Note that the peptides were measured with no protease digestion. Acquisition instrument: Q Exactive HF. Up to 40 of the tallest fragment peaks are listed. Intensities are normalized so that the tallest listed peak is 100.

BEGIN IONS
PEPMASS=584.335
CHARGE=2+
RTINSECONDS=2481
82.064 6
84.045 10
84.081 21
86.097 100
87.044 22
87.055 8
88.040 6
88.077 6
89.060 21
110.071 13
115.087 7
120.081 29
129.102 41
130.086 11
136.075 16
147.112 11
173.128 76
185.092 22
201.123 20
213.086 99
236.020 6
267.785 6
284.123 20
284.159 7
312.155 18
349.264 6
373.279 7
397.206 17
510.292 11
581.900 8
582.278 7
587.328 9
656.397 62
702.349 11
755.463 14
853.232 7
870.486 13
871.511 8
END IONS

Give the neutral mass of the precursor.
With 1.00728 as the proton mass, (m/z − 1.00728) × 2 = 1166.655 Da.

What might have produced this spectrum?
SLPDVPADLLK
Estimated probability: 99%
Other possibilities: none found

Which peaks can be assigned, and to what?
mz,ion
84.08,immonium K-NH3
86.10,immonium L/I
88.04,immonium D
129.10,y1-H2O
130.09,y1-NH3
147.11,y1
173.13,a2
185.09,int. PD-CO
201.12,b2
213.09,int. PD
284.12,int. PAD
312.16,int. PDV
373.28,y3
397.21,int. PADL
510.29,int. PADLL
656.40,y6
755.46,y7
870.49,y8

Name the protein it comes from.
Aspartyl/asparaginyl beta-hydroxylase (ASPH, Q12797), residues 410 to 420.

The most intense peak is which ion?
The annotation at m/z 86.097 is immonium L/I, which stands for the immonium ion of leucine or isoleucine.